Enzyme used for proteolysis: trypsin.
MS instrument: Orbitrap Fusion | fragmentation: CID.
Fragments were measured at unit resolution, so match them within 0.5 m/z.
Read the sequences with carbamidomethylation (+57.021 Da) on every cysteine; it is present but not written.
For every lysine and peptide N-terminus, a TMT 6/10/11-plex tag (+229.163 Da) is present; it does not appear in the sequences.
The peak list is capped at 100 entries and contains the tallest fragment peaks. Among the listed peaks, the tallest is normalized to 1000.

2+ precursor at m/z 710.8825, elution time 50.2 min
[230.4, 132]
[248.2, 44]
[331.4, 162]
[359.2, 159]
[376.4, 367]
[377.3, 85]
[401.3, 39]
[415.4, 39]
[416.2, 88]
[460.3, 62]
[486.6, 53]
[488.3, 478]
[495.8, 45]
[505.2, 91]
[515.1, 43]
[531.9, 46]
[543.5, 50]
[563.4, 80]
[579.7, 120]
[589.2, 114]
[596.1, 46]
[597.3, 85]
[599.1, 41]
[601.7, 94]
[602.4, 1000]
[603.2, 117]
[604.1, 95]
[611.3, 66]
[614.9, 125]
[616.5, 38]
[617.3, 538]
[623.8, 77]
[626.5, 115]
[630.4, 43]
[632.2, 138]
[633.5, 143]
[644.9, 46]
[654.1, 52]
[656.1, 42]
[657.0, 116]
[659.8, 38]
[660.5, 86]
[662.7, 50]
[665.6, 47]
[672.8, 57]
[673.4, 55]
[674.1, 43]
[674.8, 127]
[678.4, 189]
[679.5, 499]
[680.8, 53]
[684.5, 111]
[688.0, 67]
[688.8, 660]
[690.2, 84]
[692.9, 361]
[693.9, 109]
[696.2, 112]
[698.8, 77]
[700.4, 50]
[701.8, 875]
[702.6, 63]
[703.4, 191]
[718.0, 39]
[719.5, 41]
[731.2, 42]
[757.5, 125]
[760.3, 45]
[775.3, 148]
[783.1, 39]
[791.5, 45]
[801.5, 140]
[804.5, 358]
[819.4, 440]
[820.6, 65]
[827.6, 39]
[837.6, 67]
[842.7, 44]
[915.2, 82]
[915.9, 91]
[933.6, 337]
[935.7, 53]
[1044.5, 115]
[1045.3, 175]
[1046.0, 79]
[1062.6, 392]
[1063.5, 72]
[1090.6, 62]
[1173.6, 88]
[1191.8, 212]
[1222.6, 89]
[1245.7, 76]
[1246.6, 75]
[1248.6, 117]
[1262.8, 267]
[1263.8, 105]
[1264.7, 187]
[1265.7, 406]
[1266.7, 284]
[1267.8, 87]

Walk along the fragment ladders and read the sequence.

Precursor at m/z 710.8825 and 2+, hence neutral mass 1419.750 Da.

y-ion ladder, read starting at the C-terminus, from H2O plus a proton (19.018):
y1 376.4: +357.4 = K(+229.16)
y2 505.2: +128.8 = E
y3 602.4: +97.2 = P
y4 703.4: +101.0 = T
y5 804.5: +101.1 = T
y6 933.6: +129.1 = E
y7 1062.6: +129.0 = E
Difference between MH+ and the last y ion: 358.2 = E with the terminal +229.16

For the b series, read from the N-terminus and start from a proton (1.007):
b1 359.2: +358.2 = E with the terminal +229.16
b2 488.3: +129.1 = E
b3 617.3: +129.0 = E
b5 819.4: +202.1 = possibly A + M, or D + S, or T + T (order not shown)
Last b ion to MH+ minus water: 583.3 = a gap, left open

Matched to EEETTPEK, 1419.750 Da calc.

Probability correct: 99%
Identified fragments:
- 331.4: a1
- 359.2: b1
- 376.4: y1
- 377.3: y1 13C
- 460.3: a2
- 488.3: b2
- 505.2: y2
- 531.9: y7 2+
- 589.2: a3
- 602.4: y3
- 603.2: y3 13C
- 617.3: b3
- 700.4: b4-H2O
- 701.8: prec-H2O 2+
- 703.4: y4
- 801.5: b5-H2O
- 804.5: y5
- 819.4: b5
- 820.6: b5 13C
- 933.6: y6
- 1044.5: y7-H2O
- 1062.6: y7
- 1063.5: y7 13C